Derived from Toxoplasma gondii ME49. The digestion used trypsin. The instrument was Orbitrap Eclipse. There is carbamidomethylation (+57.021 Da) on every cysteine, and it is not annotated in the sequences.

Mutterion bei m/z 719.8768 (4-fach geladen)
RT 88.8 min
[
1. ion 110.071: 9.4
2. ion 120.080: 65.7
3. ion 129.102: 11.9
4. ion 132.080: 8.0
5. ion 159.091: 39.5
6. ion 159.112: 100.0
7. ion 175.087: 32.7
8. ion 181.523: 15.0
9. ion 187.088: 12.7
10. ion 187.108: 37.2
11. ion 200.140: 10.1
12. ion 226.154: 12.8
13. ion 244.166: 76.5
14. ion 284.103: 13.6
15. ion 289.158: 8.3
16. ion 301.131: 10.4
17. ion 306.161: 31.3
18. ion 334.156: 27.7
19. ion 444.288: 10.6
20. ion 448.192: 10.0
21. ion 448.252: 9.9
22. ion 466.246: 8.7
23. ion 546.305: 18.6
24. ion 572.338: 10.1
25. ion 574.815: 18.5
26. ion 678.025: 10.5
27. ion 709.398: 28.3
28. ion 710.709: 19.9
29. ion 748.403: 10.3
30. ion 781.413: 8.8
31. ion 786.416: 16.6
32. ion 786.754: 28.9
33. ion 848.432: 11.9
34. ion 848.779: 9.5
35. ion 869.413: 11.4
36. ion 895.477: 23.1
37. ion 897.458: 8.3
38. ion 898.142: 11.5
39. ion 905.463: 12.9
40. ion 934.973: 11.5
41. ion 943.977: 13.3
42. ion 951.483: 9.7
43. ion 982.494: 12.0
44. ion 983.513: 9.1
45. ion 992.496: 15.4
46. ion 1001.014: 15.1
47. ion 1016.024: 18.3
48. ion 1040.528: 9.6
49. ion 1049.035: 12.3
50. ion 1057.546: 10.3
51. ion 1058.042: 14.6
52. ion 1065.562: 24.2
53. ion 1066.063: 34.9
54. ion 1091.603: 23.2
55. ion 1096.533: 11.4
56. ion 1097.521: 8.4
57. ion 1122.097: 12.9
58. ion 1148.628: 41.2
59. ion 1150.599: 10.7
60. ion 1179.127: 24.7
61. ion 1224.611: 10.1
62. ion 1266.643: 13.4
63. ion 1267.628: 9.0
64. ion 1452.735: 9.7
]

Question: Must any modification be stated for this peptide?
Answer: No, there is none to report.

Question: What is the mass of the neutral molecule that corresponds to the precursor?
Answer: The value is 2875.478 Da, the product of (m/z − 1.00728) and 4.

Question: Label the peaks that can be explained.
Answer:
| m/z | ion |
|---|---|
| 110.071 | imm(H) |
| 120.080 | imm(F) |
| 129.102 | y1-H2O |
| 159.091 | imm(W) |
| 159.112 | a2 |
| 187.108 | b2 |
| 226.154 | y2-H2O |
| 244.166 | y2 |
| 301.131 | int WN |
| 306.161 | int FW-CO |
| 334.156 | int FW |
| 444.288 | y4 |
| 546.305 | y9^2 |
| 572.338 | y5 |
| 574.815 | y10^2 |
| 709.398 | y6 |
| 710.709 | y19^3 |
| 748.403 | y20^3 |
| 786.416 | y21^3 |
| 786.754 | y21^3 isotope |
| 848.432 | y22^3 |
| 895.477 | y7 |
| 897.458 | y23^3 |
| 982.494 | b18-H2O^2 |
| 1016.024 | y18^2 |
| 1065.562 | y19^2 |
| 1066.063 | y19^2 isotope |
| 1091.603 | y9 |
| 1122.097 | y20^2 |
| 1148.628 | y10 |
| 1179.127 | y21^2 |

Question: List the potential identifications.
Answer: {"SVFWNLVERPGSNELGPVWHQSIPK": "almost certain"}

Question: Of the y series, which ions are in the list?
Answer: y2, y4, y5, y6, y7, y9, y10, y18, y19, y20, y21, y22 and y23.

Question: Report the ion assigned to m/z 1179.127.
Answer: m/z 1179.127 is due to y21^2, that is, the last 21 residues (NLVERPGSNELGPVWHQSIPK), charge 2+.

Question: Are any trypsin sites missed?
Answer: Missed sites: 0.